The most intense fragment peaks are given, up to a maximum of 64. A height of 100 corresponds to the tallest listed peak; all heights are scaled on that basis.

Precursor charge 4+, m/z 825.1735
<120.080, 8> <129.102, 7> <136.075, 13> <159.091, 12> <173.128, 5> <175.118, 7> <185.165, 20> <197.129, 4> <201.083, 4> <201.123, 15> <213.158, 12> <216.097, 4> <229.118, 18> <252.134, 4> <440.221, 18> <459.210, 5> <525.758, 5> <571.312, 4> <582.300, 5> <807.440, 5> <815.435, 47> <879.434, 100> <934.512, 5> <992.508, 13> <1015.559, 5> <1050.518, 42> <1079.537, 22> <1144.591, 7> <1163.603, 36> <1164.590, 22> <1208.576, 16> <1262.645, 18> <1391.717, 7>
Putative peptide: VIAGSEGHDIAIVEVGGTVGDIESLPFM[Oxidation]EAIR - 90%
Mods: oxidation on M28
Formula: C144H233N37O49S
Precursor error: +1.5 ppm
Backbone bonds with an ion: 10 of 31
Protein: CTP synthase (pyrG, Q9KPC4)
Organism: Vibrio cholerae
Stretches of unproven order: V1-I2, A3-A11, V15-I22, P26-I31
Fragment matches: 120.080 (Imm-F) | 173.128 (internal-TV-CO) | 175.118 (y1) | 185.165 (a2) | 201.123 (internal-TV) | 213.158 (b2) | 216.097 (internal-AGS) | 229.118 (internal-DI) | 440.221 (y7++) | 525.758 (b11++) | 571.312 (y5-CH4SO) | 582.300 (b12++) | 815.435 (y7-CH4SO) | 879.434 (y7) | 992.508 (y8) | 1050.518 (b11) | 1079.537 (y9) | 1144.591 (b24-H2O++) | 1163.603 (b12) | 1208.576 (y10) | 1262.645 (b13) | 1391.717 (b14)

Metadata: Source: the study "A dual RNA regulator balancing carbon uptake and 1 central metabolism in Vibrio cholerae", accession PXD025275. Organism(s): Vibrio cholerae O1 biovar El Tor str. N16961. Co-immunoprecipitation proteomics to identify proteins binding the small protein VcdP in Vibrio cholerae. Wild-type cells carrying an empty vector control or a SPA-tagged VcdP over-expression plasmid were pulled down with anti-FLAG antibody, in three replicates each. Conditions of this sample: material: cell lysate immunoprecipitate; genotype: wild type with SPA-tagged vcdP over-expression plasmid; treatment: anti-FLAG pull-down; medium: LB; time: mid-log phase. The proteins had been digested by trypsin. Fragmentation: HCD; instrument: Q Exactive Plus.